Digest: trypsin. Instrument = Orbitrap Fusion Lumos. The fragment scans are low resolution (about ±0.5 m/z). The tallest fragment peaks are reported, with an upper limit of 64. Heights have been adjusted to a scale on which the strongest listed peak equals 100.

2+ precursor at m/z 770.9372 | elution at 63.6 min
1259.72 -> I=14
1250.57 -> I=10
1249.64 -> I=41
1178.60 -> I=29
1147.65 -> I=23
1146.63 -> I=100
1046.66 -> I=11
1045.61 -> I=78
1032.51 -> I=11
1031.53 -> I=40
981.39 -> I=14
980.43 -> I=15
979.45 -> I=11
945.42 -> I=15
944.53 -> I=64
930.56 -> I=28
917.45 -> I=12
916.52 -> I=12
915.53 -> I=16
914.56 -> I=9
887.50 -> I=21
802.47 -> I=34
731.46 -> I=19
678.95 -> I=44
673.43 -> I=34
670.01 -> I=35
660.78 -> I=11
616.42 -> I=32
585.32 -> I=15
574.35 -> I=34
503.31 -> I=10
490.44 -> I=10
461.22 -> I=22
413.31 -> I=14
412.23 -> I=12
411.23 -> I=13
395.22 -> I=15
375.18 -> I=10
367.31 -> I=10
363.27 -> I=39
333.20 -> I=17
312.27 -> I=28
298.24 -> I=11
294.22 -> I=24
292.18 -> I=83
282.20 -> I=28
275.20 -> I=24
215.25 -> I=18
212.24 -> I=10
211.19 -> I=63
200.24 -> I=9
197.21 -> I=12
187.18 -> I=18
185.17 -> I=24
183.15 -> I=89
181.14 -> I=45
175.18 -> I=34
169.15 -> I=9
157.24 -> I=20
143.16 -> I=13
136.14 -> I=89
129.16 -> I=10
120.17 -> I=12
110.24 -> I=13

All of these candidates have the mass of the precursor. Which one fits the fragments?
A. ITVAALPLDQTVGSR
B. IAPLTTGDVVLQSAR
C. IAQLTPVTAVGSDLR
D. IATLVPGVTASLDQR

Selected: B, IAPLTTGDVVLQSAR.

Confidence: very strong
Annotated peaks:
175.18  y1
333.20  y3
461.22  y4
574.35  y5
673.43  y6
887.50  y8
944.53  y9
1045.61  y10
1146.63  y11
1259.72  y12
678.95  y13^2
185.17  b2
282.20  b3
395.22  b4
157.24  a2
367.31  a4
945.42  y9+i
1046.66  y10+i
1147.65  y11+i